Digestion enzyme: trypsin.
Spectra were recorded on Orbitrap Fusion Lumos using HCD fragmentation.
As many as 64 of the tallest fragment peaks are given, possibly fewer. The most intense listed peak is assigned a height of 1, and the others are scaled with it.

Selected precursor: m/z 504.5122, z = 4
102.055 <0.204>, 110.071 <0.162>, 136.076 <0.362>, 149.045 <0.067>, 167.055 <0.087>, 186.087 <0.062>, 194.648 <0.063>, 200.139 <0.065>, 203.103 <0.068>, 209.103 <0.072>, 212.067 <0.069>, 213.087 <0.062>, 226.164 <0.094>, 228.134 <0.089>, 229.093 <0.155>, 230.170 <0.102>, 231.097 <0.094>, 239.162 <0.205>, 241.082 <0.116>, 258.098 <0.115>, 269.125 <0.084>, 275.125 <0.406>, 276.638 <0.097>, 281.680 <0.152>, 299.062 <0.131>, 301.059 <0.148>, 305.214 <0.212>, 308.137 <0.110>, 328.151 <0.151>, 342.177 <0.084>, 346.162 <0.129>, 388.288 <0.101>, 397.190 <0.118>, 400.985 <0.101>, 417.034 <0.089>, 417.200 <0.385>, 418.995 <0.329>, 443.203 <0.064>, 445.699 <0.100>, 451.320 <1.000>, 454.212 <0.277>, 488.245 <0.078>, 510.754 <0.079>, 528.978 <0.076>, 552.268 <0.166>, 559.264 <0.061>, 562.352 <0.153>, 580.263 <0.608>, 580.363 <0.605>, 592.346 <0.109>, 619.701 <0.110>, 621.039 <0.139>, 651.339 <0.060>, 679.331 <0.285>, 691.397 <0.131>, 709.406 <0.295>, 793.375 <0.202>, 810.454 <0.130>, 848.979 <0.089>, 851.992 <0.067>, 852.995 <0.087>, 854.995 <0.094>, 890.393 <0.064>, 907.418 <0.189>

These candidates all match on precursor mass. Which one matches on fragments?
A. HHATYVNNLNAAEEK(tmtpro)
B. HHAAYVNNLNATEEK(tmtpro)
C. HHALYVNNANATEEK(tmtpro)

B, peptide HHAAYVNNLNATEEK(tmtpro). Looking at matched b and y ions, we get 6 for A, 16 for B and 8 for C.

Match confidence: very high, 99%
Ions assigned: 102.055 (Imm-E), 110.071 (Imm-H), 136.076 (Imm-Y), 186.087 (int. NA), 200.139 (int. NL-CO), 203.103 (int. TE-CO), 209.103 (b4++), 213.087 (int. TE-H2O), 226.164 (y1++), 228.134 (int. NL), 229.093 (int. NN), 231.097 (int. TE), 275.125 (b2), 281.680 (y2-H2O++), 305.214 (cleaved tag), 328.151 (b3-H2O), 342.177 (int. NNL), 346.162 (b3), 397.190 (b7++), 417.200 (b4), 443.203 (int. HAAY), 445.699 (b8-NH3++), 451.320 (y1), 454.212 (b8++), 510.754 (b9++), 552.268 (a5), 559.264 (b10-NH3++), 562.352 (y2-H2O), 580.263 (b5), 580.363 (y2), 651.339 (a6), 679.331 (b6), 691.397 (y3-H2O), 709.406 (y3), 793.375 (b7), 810.454 (y4), 890.393 (b8-NH3), 907.418 (b8)